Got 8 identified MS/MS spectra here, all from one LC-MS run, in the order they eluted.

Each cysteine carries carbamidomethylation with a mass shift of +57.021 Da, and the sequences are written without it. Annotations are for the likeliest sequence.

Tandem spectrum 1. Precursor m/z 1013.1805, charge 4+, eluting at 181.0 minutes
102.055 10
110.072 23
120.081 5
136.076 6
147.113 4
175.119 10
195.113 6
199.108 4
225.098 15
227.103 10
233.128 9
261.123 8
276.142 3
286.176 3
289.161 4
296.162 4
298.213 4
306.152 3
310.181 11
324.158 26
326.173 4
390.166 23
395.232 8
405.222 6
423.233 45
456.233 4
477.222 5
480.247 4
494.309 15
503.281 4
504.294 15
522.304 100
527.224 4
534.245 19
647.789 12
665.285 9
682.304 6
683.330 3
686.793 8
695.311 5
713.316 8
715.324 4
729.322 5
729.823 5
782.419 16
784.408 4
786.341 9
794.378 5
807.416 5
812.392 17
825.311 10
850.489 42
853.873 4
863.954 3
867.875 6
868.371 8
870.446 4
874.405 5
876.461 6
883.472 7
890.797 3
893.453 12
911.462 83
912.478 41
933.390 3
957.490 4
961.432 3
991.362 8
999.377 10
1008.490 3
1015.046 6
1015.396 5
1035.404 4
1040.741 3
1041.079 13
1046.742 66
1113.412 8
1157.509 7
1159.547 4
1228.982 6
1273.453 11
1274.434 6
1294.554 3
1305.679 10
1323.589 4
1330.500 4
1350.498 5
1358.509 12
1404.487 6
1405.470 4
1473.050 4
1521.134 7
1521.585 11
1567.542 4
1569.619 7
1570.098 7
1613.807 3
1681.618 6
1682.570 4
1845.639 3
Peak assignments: 102.055 (immonium E); 110.072 (immonium H); 136.076 (immonium Y); 175.119 (y(1)); 195.113 (int. PP); 199.108 (int. EP-CO); 225.098 (b(2)); 227.103 (int. EP); 233.128 (int. PY-CO); 261.123 (int. PY); 286.176 (int. SVV); 289.161 (y(2)); 298.213 (int. VVV); 306.152 (b(3)-H2O); 310.181 (b(6)++); 324.158 (int. EPP); 326.173 (int. PEV); 390.166 (int. PYE); 405.222 (b(4)-H2O); 423.233 (b(4)); 456.233 (b(8)++); 477.222 (y(4)); 480.247 (int. PPEVG); 494.309 (a(5)); 504.294 (b(5)-H2O); 522.304 (b(5)); 534.245 (y(5)); 665.285 (y(6)); 713.316 (int. PYEPPE); 782.419 (b(7)); 825.311 (y(7)); 883.472 (a(8)); 893.453 (b(8)-H2O); 911.462 (b(8)); 991.362 (y(16)++); 999.377 (y(9)); 1046.742 (y(27)+++); 1113.412 (y(10)); 1228.982 (y(20)++); 1273.453 (y(11)); 1358.509 (y(23)++); 1404.487 (y(12)); 1567.542 (y(13)); 1569.619 (y(27)++); 1681.618 (y(14))
Putative peptide: HSVVVPYEPPEVGSDCTTIHYNYMCNSSCMGGMNR at M+1 (high)
Molecular formula: C168H254N48O57S6; Calculated monoisotopic mass: 4047.6777 Da; Explained intensity: 65%; Cleavages seen: 21 of 34; From protein: Cellular tumor antigen p53 (TP53, P04637)

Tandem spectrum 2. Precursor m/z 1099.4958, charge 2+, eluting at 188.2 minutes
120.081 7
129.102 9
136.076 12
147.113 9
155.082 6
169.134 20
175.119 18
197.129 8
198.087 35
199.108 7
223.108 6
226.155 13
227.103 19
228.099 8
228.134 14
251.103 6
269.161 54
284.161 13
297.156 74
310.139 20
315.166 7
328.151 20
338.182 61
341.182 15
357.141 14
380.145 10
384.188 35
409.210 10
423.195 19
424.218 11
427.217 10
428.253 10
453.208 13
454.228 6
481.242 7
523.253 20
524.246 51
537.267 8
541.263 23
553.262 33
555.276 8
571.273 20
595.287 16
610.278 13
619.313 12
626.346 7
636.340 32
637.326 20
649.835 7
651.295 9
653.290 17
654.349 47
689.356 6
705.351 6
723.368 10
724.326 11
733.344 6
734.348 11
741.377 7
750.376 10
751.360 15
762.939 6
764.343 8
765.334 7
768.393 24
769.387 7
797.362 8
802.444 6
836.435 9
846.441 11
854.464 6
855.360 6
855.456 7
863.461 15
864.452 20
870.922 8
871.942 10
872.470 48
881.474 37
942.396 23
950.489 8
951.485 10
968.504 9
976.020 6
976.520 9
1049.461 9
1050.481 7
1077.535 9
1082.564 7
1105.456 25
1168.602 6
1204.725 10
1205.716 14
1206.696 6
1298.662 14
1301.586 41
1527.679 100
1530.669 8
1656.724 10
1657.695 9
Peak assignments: 136.076 (immonium Y); 169.134 (int. PV-CO); 175.119 (y(1)); 197.129 (int. PV); 198.087 (b(2)); 199.108 (int. EP-CO); 223.108 (int. YS-CO); 227.103 (int. EP); 251.103 (int. YS); 269.161 (a(3)); 284.161 (int. PVS); 297.156 (b(3)); 310.139 (int. TEP-H2O); 328.151 (int. TEP); 338.182 (y(2)); 341.182 (int. PVSG); 384.188 (b(4)); 423.195 (b(5)-H2O); 453.208 (y(3)); 524.246 (y(4)); 571.273 (int. PVSGTE); 595.287 (y(5)); 651.295 (y(11)++); 653.290 (b(7)-H2O); 724.326 (y(6)); 764.343 (y(13)++); 855.360 (y(7)); 942.396 (y(8)); 1105.456 (y(9)); 1301.586 (y(11)); 1527.679 (y(13)); 1656.724 (y(14))
Putative peptide: [Carbamyl]-GPVSGTEPEPVYSMEAADYR (very high)
Molecular formula: C94H140N24O35S; Calculated monoisotopic mass: 2196.9634 Da; Explained intensity: 49%; Cleavages seen: 15 of 19; From protein: Src substrate cortactin (CTTN, Q14247)

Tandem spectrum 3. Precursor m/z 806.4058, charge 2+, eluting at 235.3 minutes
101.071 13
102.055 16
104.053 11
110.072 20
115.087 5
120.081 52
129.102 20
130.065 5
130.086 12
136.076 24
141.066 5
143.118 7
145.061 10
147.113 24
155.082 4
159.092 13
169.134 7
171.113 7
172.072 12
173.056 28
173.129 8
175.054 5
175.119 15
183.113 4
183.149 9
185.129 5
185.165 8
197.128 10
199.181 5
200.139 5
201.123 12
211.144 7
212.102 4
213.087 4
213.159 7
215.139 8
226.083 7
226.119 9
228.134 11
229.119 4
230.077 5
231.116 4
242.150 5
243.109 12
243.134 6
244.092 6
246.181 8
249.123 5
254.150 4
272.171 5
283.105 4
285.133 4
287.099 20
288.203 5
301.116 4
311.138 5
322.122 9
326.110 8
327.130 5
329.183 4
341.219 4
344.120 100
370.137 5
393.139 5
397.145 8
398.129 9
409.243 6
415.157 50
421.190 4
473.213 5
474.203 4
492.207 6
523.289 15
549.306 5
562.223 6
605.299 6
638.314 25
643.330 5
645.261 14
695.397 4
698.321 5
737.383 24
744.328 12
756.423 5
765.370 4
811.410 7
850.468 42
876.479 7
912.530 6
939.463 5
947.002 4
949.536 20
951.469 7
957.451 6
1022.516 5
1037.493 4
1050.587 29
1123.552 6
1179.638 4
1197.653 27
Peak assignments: 102.055 (immonium E); 120.081 (immonium F); 129.102 (y(1)-H2O); 130.086 (y(1)-NH3); 136.076 (immonium Y); 145.061 (a(1)); 147.113 (y(1)); 172.072 (int. NG); 173.056 (b(1)); 173.129 (int. TV-CO); 183.113 (int. TV-H2O); 185.165 (int. VL-CO); 201.123 (int. TV); 213.159 (int. VL); 230.077 (int. DN); 243.109 (int. NGA); 246.181 (y(2)); 249.123 (int. FT); 287.099 (b(2)); 326.110 (b(3)-H2O); 344.120 (b(3)); 393.139 (int. DNY); 397.145 (b(4)-H2O); 398.129 (b(4)-NH3); 409.243 (y(3)); 415.157 (b(4)); 492.207 (int. VDNY); 523.289 (y(4)); 562.223 (b(5)); 638.314 (y(5)); 645.261 (b(6)-H2O); 737.383 (y(6)); 744.328 (b(7)-H2O); 850.468 (y(7)); 949.536 (y(8)); 1050.587 (y(9)); 1179.638 (y(10)-H2O); 1197.653 (y(10))
Putative peptide: [Carbamyl]-ENGAFTVLVDNYVK (very high)
Molecular formula: C72H110N18O24; Calculated monoisotopic mass: 1610.7940 Da; Explained intensity: 64%; Cleavages seen: 13 of 13; From protein: Isoleucine--tRNA ligase, cytoplasmic (IARS1, P41252)

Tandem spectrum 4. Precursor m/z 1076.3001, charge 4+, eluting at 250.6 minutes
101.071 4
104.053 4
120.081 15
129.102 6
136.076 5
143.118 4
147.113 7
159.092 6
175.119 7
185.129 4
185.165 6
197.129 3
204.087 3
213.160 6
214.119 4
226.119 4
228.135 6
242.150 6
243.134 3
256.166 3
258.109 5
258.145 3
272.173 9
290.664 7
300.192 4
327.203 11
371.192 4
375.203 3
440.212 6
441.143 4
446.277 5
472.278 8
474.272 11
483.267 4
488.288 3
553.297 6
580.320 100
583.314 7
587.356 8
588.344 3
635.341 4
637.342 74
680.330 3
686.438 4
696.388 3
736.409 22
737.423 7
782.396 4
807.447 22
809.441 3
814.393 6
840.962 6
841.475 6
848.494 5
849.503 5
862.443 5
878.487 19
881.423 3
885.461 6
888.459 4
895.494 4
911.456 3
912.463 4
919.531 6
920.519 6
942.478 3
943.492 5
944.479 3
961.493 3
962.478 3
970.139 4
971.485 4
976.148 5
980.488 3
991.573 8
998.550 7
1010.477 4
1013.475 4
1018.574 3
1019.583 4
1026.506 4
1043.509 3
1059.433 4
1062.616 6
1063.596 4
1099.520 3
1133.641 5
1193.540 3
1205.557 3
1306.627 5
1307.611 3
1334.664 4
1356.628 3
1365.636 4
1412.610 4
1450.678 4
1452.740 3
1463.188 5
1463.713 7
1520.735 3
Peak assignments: 101.071 (immonium Q); 104.053 (immonium M); 120.081 (immonium F); 159.092 (immonium W); 175.119 (y(1)); 185.129 (int. AL); 185.165 (a(2)); 213.160 (b(2)); 214.119 (int. VN); 228.135 (int. LN); 242.150 (int. LQ); 243.134 (int. EL); 256.166 (int. AAL); 258.109 (int. QE); 272.173 (y(2)); 290.664 (y(5)++); 300.192 (int. IVS); 327.203 (b(3)); 371.192 (int. LQE); 375.203 (int. NFI); 446.277 (a(4)); 474.272 (b(4)); 483.267 (y(4)); 580.320 (y(5)); 587.356 (b(5)); 637.342 (y(6)); 736.409 (y(7)); 807.447 (y(8)); 878.487 (y(9)); 962.478 (b(18)-NH3++); 991.573 (y(10)); 1026.506 (b(19)-NH3++); 1133.641 (y(12)); 1334.664 (b(24)++)
Putative peptide: LVNFIVSDSGAHVLNSWTQEDQNLQELMAALAAVGPPNPR (high)
Molecular formula: C189H297N53O60S; Calculated monoisotopic mass: 4301.1539 Da; Explained intensity: 58%; Cleavages seen: 15 of 39; From protein: Integrator complex subunit 13 (INTS13, Q9NVM9)

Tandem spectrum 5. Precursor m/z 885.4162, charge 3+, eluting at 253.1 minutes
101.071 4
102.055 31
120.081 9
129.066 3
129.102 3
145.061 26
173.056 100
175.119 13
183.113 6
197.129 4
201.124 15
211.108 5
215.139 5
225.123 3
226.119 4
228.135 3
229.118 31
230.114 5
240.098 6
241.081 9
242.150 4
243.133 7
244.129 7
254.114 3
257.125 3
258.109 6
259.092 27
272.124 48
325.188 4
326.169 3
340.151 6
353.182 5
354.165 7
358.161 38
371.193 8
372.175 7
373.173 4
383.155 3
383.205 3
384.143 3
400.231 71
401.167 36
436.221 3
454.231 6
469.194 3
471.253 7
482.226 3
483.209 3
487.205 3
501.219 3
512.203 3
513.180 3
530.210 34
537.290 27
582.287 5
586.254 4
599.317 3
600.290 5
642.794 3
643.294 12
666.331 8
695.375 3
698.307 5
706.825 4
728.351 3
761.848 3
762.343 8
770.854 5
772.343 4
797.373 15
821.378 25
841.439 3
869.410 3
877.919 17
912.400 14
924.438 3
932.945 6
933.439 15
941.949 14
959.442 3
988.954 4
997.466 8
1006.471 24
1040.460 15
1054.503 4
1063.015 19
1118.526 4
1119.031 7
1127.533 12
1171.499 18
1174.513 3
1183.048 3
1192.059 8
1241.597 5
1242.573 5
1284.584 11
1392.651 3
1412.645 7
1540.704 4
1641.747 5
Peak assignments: 101.071 (immonium Q); 102.055 (immonium E); 145.061 (a(1)); 173.056 (b(1)); 175.119 (y(1)); 197.129 (int. LT-H2O); 201.124 (int. VE-CO); 211.108 (int. VE-H2O); 215.139 (int. LT); 225.123 (int. EL-H2O); 226.119 (int. PQ); 229.118 (int. VE); 230.114 (int. TQ); 240.098 (int. EQ-H2O); 241.081 (int. EE-H2O); 242.150 (int. QL); 243.133 (int. EL); 244.129 (a(2)); 254.114 (b(2)-H2O); 257.125 (int. QQ); 258.109 (int. EQ); 259.092 (int. EE); 272.124 (b(2)); 340.151 (int. VEE-H2O); 353.182 (int. LEQ-H2O); 354.165 (int. EEL-H2O); 358.161 (int. VEE); 371.193 (int. LEQ); 372.175 (int. EEL); 373.173 (a(3)); 383.155 (b(3)-H2O); 383.205 (y(3)-NH3); 400.231 (y(3)); 401.167 (b(3)); 471.253 (int. QLTQ); 501.219 (int. EELE); 512.203 (b(4)-H2O); 513.180 (int. DMEH); 530.210 (b(4)); 537.290 (y(4)); 586.254 (y(9)++); 642.794 (y(10)++); 643.294 (b(5)); 666.331 (y(5)); 698.307 (y(11)-NH3++); 706.825 (y(11)++); 761.848 (y(12)-H2O++); 762.343 (y(12)-NH3++); 770.854 (y(12)++); 772.343 (b(6)); 797.373 (y(6)); 821.378 (y(13)++); 869.410 (y(14)-NH3++); 877.919 (y(14)++); 912.400 (y(7)); 932.945 (y(15)-H2O++); 933.439 (y(15)-NH3++); 941.949 (y(15)++); 997.466 (y(16)-H2O++); 1006.471 (y(16)++); 1040.460 (y(8)); 1054.503 (y(17)-NH3++); 1063.015 (y(17)++); 1118.526 (y(18)-H2O++); 1119.031 (y(18)-H2O++ isotope); 1127.533 (y(18)++); 1171.499 (y(9)); 1183.048 (y(19)-H2O++); 1192.059 (y(19)++); 1241.597 (y(20)++); 1284.584 (y(10)); 1412.645 (y(11)); 1540.704 (y(12)); 1641.747 (y(13))
Putative peptide: [Carbamyl]-EVEELEQLTQQLMQDMEHPQR (very high)
Molecular formula: C109H176N32O41S2; Calculated monoisotopic mass: 2653.2112 Da; Explained intensity: 91%; Cleavages seen: 19 of 20; From protein: Zyxin (ZYX, Q15942)

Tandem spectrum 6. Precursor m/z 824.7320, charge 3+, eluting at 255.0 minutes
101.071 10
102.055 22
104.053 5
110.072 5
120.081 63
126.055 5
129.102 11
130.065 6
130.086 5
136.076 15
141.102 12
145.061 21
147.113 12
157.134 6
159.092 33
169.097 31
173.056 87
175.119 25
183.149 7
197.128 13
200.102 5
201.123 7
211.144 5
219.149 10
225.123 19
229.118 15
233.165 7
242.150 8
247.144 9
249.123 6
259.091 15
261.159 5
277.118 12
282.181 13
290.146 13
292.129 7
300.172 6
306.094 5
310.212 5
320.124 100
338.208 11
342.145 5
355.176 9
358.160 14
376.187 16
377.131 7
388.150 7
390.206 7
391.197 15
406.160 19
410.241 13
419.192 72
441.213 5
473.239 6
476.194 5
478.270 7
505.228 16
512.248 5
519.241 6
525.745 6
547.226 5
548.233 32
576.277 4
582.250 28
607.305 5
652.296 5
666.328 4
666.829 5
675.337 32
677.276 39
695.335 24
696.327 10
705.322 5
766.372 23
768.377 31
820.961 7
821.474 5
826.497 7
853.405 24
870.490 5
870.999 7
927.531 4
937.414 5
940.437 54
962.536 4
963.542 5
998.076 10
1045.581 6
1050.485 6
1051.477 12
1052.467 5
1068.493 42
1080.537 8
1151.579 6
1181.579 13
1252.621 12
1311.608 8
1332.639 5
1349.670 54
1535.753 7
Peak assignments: 101.071 (immonium Q); 102.055 (immonium E); 120.081 (immonium F); 136.076 (immonium Y); 141.102 (int. PA-CO); 145.061 (a(1)); 159.092 (immonium W); 169.097 (int. PA); 173.056 (b(1)); 175.119 (y(1)); 201.123 (int. VE-CO); 219.149 (int. FV-CO); 229.118 (int. VE); 233.165 (int. FI-CO); 242.150 (int. IQ); 247.144 (int. FV); 249.123 (int. EF-CO); 259.091 (int. EE); 261.159 (int. FI); 277.118 (int. EF); 282.181 (int. PAI); 290.146 (y(2)); 292.129 (a(2)); 300.172 (int. IW); 320.124 (b(2)); 355.176 (int. WPA); 358.160 (int. VEE); 376.187 (int. FVE); 388.150 (int. EEF-H2O); 391.197 (a(3)); 406.160 (int. EEF); 410.241 (int. PAIQ); 419.192 (b(3)); 505.228 (int. FVEE); 519.241 (int. EEFI); 525.745 (y(9)-H2O++); 548.233 (b(4)); 576.277 (int. EFIW); 582.250 (y(4)); 666.328 (y(12)-H2O++); 666.829 (y(12)-NH3++); 675.337 (y(12)++); 677.276 (b(5)); 695.335 (y(5)); 766.372 (y(6)); 768.377 (y(13)++); 853.405 (y(7)); 940.437 (y(8)); 1050.485 (y(9)-H2O); 1051.477 (y(9)-NH3); 1068.493 (y(9)); 1181.579 (y(10)); 1252.621 (y(11)); 1332.639 (y(12)-NH3); 1349.670 (y(12)); 1535.753 (y(13))
Putative peptide: [Carbamyl]-EFVEEFIWPAIQSSALYEDR (very high)
Molecular formula: C114H162N26O36; Calculated monoisotopic mass: 2471.1645 Da; Explained intensity: 80%; Cleavages seen: 17 of 19; From protein: Argininosuccinate synthase (ASS1, P00966)

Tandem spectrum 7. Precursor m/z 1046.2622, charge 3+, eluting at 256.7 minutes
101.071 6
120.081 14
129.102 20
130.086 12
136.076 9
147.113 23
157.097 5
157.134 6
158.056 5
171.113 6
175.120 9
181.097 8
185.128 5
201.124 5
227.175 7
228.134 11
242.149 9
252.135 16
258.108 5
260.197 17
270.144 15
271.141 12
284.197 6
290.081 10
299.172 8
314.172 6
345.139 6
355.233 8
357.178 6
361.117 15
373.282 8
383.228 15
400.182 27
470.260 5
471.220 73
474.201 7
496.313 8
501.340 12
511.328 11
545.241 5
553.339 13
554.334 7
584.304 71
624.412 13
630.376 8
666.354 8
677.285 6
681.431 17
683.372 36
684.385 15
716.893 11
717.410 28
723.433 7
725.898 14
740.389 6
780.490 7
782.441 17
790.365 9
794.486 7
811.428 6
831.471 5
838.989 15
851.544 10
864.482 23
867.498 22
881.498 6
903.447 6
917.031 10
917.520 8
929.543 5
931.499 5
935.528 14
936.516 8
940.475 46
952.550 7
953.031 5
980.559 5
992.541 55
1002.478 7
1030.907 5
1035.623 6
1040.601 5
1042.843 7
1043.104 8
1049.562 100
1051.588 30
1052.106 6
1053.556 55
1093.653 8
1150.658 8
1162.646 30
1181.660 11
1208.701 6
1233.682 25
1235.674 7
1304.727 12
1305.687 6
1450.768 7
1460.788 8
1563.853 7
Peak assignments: 101.071 (immonium Q); 120.081 (immonium F); 129.102 (y(1)-H2O); 130.086 (y(1)-NH3); 147.113 (y(1)); 157.097 (int. GV); 157.134 (int. AI-CO); 158.056 (b(1)); 171.113 (int. IG); 185.128 (int. AI); 227.175 (int. LI); 228.134 (int. VQ); 242.149 (int. QI); 252.135 (int. PTA-H2O); 258.108 (int. QE); 260.197 (y(2)); 270.144 (int. PTA); 271.141 (b(2)); 284.197 (int. AIV); 299.172 (int. GVAA); 314.172 (int. LEA); 345.139 (int. SEQ); 355.233 (int. QIL); 357.178 (int. VQE); 373.282 (y(3)); 383.228 (int. PTAL); 400.182 (b(3)); 470.260 (int. IVQE); 471.220 (b(4)); 496.313 (int. PTALI); 501.340 (y(4)); 584.304 (b(5)); 630.376 (y(5)); 666.354 (b(6)-NH3); 683.372 (b(6)); 716.893 (b(13)-H2O++); 717.410 (y(6)); 725.898 (b(13)++); 782.441 (b(14)++); 811.428 (b(7)); 838.989 (b(15)++); 864.482 (y(7)); 867.498 (b(16)++); 917.031 (b(17)++); 917.520 (y(8)-H2O); 935.528 (y(8)); 940.475 (b(8)); 952.550 (b(18)++); 992.541 (y(9)); 1049.562 (y(10)); 1053.556 (b(9)); 1162.646 (y(11)); 1181.660 (b(10)); 1233.682 (y(12)); 1304.727 (y(13)); 1563.853 (b(14))
Putative peptide: [Carbamyl]-NLEAIVQEIKPTALIGVAAIGGAFSEQILK (very high)
Molecular formula: C142H238N36O43; Calculated monoisotopic mass: 3135.7544 Da; Explained intensity: 74%; Cleavages seen: 27 of 29; From protein: NADP-dependent malic enzyme (ME1, P48163)

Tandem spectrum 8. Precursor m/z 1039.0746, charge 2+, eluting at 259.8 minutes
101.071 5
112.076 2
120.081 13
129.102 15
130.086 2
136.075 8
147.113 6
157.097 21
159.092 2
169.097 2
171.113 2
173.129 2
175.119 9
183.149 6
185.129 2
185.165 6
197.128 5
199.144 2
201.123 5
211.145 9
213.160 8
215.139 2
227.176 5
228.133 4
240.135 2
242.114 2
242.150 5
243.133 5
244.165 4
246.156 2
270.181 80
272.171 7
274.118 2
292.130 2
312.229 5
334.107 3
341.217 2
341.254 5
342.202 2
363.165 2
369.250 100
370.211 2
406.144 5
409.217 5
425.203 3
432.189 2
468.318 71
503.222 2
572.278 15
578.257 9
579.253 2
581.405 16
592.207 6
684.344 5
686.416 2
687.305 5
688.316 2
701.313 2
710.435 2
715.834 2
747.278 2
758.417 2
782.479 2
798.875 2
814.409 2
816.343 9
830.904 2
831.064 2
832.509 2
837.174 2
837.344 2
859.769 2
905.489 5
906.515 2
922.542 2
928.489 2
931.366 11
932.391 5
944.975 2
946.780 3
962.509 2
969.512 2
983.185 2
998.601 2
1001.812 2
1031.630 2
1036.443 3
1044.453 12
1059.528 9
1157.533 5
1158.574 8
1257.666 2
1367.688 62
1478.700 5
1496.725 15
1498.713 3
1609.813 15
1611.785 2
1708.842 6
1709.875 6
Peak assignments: 129.102 (a(1)); 136.075 (immonium Y); 157.097 (b(1)); 175.119 (y(1)); 183.149 (int. PL-CO); 185.165 (int. LV-CO); 199.144 (int. VV); 211.145 (int. PL); 213.160 (int. LV); 215.139 (int. IE-CO); 227.176 (int. LL); 243.133 (int. IE); 246.156 (y(2)); 270.181 (b(2)); 312.229 (int. LVV); 341.254 (a(3)); 342.202 (int. VIE); 369.250 (b(3)); 409.217 (y(3)); 468.318 (b(4)); 572.278 (y(4)); 581.405 (b(5)); 684.344 (y(11)++); 687.305 (y(5)); 710.435 (b(6)); 816.343 (y(6)); 931.366 (y(7)); 1044.453 (y(8)); 1157.533 (y(9)); 1367.688 (y(11)); 1478.700 (y(12)-H2O); 1496.725 (y(12)); 1609.813 (y(13))
Putative peptide: [Carbamyl]-ILVVIEPLLIDEDYYAR (high)
Molecular formula: C97H153N21O29; Calculated monoisotopic mass: 2076.1143 Da; Explained intensity: 72%; Cleavages seen: 15 of 16; From protein: Splicing factor 3B subunit 1 (SF3B1, O75533)

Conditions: Organism(s): Homo sapiens. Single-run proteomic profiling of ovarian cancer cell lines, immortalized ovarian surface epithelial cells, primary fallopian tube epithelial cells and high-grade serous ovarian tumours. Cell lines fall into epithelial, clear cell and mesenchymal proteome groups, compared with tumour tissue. Recorded for this sample: material: cell line; strain: KURAMOCHI. Digestion protease: trypsin. Fragmentation mode: HCD.